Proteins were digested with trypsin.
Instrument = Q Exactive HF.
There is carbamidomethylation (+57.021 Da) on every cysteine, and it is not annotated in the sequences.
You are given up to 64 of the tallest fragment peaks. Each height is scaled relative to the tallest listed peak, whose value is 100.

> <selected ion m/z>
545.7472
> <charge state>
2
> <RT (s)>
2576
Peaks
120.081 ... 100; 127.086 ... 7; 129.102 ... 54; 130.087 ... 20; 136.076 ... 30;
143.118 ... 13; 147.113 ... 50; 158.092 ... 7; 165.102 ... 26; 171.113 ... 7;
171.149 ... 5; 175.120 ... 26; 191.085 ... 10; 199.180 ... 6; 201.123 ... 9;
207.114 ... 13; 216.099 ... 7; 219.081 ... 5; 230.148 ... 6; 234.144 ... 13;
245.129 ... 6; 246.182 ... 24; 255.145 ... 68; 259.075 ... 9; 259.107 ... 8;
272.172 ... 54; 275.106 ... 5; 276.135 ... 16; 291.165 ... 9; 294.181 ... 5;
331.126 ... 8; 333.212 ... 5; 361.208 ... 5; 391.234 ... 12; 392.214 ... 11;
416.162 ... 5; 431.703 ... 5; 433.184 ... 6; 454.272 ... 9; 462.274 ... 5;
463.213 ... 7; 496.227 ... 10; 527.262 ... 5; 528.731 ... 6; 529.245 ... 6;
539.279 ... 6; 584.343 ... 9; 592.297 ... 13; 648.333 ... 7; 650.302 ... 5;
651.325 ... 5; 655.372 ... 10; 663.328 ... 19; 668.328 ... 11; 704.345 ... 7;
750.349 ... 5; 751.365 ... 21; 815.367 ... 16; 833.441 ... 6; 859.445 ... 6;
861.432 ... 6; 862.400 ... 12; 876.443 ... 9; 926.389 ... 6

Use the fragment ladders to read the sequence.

Since the precursor at m/z 545.7472 has charge 2+, its neutral mass is 1089.480 Da.

y ladder as read from the C-terminus, with water plus a proton (19.018) as the base:
y1 147.113: +128.095 = K
y2 234.144: +87.031 = S
y3 291.165: +57.021 = G
y4 392.214: +101.049 = T
y5 539.279: +147.065 = F
y6 668.328: +129.049 = E
y7 815.367: +147.039 = M(+15.99)
Delta mass, final y ion to intact peptide (MH+): 275.12 = a gap, perhaps F + Q, or K + M(+15.99)

Sequence with mass gaps: <gap 275.12>M[Oxidation]EFTGSK.

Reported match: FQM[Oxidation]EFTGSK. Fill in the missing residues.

FQ weighs 275.127, for the gap of 275.12.
The whole peptide comes to 1089.480 Da, against 1089.480 measured.

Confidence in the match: high
Ions assigned:
m/z 147.113: y(1)
m/z 234.144: y(2)
m/z 291.165: y(3)
m/z 392.214: y(4)
m/z 539.279: y(5)
m/z 668.328: y(6)
m/z 815.367: y(7)
m/z 276.135: b(2)
m/z 129.102: y(1)-H2O
m/z 130.087: y(1)-NH3
m/z 751.365: y(7)-CH4SO
m/z 463.213: y(8)-H2O++
m/z 259.107: b(2)-NH3
m/z 120.081: imm. F
Looks chimeric with: KADIGVAM[Oxidation]GIAGSDVSK/3 at m/z 545.62, with y(3) 333.212, b(6) 584.343, y(6) 592.297, y(7) 663.328, y(9) 833.441